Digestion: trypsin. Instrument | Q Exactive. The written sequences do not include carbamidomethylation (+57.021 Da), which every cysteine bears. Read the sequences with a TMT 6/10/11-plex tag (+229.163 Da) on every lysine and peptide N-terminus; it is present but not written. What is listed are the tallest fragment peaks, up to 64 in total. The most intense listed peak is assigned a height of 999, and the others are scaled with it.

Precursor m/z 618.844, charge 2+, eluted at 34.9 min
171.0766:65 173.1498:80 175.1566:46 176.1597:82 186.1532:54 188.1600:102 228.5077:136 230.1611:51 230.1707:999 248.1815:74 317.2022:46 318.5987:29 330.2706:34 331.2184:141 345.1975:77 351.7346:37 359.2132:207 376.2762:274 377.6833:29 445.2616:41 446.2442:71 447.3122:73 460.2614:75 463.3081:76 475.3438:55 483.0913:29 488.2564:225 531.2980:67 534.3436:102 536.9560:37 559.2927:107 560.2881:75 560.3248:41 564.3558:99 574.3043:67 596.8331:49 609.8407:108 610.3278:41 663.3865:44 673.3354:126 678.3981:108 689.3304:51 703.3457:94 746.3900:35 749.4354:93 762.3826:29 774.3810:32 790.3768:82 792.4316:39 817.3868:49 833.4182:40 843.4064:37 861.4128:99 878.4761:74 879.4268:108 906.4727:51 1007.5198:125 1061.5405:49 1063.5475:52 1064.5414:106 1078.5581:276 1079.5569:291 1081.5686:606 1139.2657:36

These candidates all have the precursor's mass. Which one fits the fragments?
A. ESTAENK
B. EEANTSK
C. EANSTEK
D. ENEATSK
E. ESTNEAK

Answer: B, EEANTSK. Counting the matched b and y ions gives 5 for A, 12 for B, 4 for C, 8 for D and 7 for E.

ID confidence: fairly confident, 95%
Peak annotations: cleaved tag 230.1707, a1 331.2184, b1 359.2132, y1 376.2762, a2 460.2614, y2 463.3081, b2 488.2564, a3 531.2980, b3 559.2927, y3 564.3558, precursor-18^2 609.8407, precursor-17^2 610.3278, b4 673.3354, y4 678.3981, a5 746.3900, y5 749.4354, b5 774.3810, a6 833.4182, b6-18 843.4064, b6 861.4128, y6 878.4761